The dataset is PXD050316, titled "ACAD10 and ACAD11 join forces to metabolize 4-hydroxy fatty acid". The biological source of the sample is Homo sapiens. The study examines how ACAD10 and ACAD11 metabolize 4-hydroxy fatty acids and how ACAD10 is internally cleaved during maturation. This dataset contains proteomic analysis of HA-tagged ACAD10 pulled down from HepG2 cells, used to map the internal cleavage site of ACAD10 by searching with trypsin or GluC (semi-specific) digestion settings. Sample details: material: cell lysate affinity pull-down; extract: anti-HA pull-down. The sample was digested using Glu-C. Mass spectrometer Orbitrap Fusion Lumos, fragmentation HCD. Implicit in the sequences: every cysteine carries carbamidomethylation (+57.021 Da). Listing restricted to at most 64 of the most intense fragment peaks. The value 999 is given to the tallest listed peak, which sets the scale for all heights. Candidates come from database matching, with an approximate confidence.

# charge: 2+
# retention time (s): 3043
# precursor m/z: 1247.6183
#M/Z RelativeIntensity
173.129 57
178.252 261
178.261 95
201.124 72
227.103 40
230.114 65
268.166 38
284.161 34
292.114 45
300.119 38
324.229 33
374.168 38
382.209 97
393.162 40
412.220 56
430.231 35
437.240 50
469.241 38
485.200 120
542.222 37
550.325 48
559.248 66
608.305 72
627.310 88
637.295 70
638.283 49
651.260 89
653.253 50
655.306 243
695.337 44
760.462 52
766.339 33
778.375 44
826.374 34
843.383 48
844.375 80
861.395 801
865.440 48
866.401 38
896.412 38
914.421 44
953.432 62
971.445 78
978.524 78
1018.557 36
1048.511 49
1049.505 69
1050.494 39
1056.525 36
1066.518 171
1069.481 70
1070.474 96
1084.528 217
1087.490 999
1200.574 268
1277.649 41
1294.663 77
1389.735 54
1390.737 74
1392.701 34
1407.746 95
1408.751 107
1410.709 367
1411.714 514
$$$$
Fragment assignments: 1087.490: y11, 861.395: y9, 1411.714: y14 13C, 1410.709: y14, 1200.574: y12, 1084.528: b11, 1066.518: b11-H2O, 485.200: internal PSDGQ, 1408.751: b14 13C, 382.209: internal PLGN, 1070.474: y11-NH3, 1407.746: b14, 651.260: y7, 844.375: y9-NH3, 971.445: b10, 1294.663: b13, 1390.737: b14-H2O 13C, 201.124: b2, 608.305: internal PEPLGN, 1069.481: y11-H2O, 230.114: internal TQ, 953.432: b10-H2O, 173.129: a2, 412.220: b4-H2O, 1389.735: b14-H2O, 437.240: internal LPEP, 550.325: internal PLLPE, 843.383: y9-H2O, 292.114: y3, 914.421: b9, 1277.649: b13-NH3, 227.103: internal PE, 393.162: y4, 300.119: internal PSD, 268.166: internal GLP, 896.412: b9-H2O, 469.241: internal PLGNS, 542.222: internal PSDGQG, 1056.525: a11, 430.231: b4, 284.161: b3-H2O, 1392.701: y14-H2O, 324.229: internal LPL
Candidate: SLTQPSDGQGLPLLPEPLGNSTSGE, 0.90
Mods: none | Elemental formula: C106H172N28O41 | Precursor error: -0.6 ppm | Intensity explained: 78% | Cleavages seen: 11 of 24 | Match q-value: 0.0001 | From protein: E3 ubiquitin-protein ligase ZFP91 (ZFP91, Q96JP5)